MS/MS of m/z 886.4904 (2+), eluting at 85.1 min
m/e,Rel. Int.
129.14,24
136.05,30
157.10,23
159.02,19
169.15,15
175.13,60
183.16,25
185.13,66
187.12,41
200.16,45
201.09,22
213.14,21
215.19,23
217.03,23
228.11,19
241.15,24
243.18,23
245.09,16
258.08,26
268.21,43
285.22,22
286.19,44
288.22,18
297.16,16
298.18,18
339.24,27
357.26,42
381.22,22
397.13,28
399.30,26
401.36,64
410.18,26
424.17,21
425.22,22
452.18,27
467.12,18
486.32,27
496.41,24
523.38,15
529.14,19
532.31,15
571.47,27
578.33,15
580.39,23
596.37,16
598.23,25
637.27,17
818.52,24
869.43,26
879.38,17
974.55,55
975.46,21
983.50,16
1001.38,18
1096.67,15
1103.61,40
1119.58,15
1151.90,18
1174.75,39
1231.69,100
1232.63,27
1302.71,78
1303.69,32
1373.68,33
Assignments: y1 175.13 | y2 288.22 | y4 532.31 | y7 818.52 | y9 974.55 | y10 1103.61 | y11 1174.75 | y12 1231.69 | y13 1302.71 | y14 1373.68 | b2 185.13 | b3 286.19 | b4 399.30 | b7 598.23 | b3-H2O 268.21 | b4-H2O 381.22 | b6-H2O 523.38 | b7-H2O 580.39 | y1-H2O or a2 157.10 | y9 isotope 975.46 | y12 isotope 1232.63 | y13 isotope 1303.69
Sequences that fit:
1. LATLAAGAEGVNTALMLR (99%)
Modifications: none; Calculated monoisotopic mass: 1770.9662 Da; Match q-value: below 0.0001; Protein's organism: Mycolicibacterium smegmatis; Stretches of unproven order: L1-A2, G10-V11, N12-A14, L15-M16

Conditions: The sample derives from Mycolicibacterium smegmatis. Sample details: material: whole cells; medium: Middlebrook 7H9; time: mid-exponential phase (OD600 0.8); genotype: wild type. Digestion was done with trypsin. The mass spectrometer was Orbitrap Fusion. Fragment masses are of low resolution, good to about 0.5 m/z.